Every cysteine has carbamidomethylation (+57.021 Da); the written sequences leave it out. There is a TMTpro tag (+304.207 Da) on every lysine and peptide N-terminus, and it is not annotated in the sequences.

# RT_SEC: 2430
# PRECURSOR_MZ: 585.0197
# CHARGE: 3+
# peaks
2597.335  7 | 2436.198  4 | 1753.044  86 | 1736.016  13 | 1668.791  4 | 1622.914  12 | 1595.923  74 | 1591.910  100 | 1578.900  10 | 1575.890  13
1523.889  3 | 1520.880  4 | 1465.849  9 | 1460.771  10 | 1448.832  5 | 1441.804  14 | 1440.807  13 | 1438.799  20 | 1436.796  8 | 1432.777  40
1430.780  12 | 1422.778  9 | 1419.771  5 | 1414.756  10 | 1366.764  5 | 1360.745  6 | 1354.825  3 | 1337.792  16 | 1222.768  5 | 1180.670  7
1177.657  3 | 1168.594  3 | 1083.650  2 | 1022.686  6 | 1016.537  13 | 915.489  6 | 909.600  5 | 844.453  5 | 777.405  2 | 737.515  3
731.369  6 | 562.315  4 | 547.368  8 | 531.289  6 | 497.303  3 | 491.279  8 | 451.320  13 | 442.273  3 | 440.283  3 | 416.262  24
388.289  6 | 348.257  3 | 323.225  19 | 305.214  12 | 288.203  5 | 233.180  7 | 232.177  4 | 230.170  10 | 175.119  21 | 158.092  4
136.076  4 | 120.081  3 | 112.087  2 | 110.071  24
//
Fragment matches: 175.119 (y1), 288.203 (y2), 416.262 (y3), 531.289 (y4), 731.369 (y6), 844.453 (y7), 915.489 (y8), 1016.537 (y9), 737.515 (b1), 909.600 (b3), 1022.686 (b4), 547.368 (b5 2+), 1222.768 (b6), 1337.792 (b7), 1465.849 (b8), 158.092 (y1-NH3), 1448.832 (b8-NH3), 1753.044 (parent), 112.087 (imm. R-NH3), 305.214 (tag ion)
Putative peptide: KTALAEDQLR
Reliability: 0.99
Mods: only the fixed ones; Molecular formula: C64[13C]14H135N17[15N]4O23; Calculated monoisotopic mass: 1752.0391 Da; Intensity explained: 32%; Protein match: GRIP and coiled-coil domain-containing protein 1 (Gcc1, A6IEA5); Residues: 344-353; Species: Rattus norvegicus

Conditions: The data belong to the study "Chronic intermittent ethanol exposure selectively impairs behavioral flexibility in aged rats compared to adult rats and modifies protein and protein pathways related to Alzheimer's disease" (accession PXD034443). Source organism: Rattus norvegicus. Conditions of this sample: material: hippocampus; time: aged (70 weeks old at start); tmt mix: ethanol gavage and water gavage rats; fraction: 17. The digesting enzyme was trypsin. MS instrument: Q Exactive HF.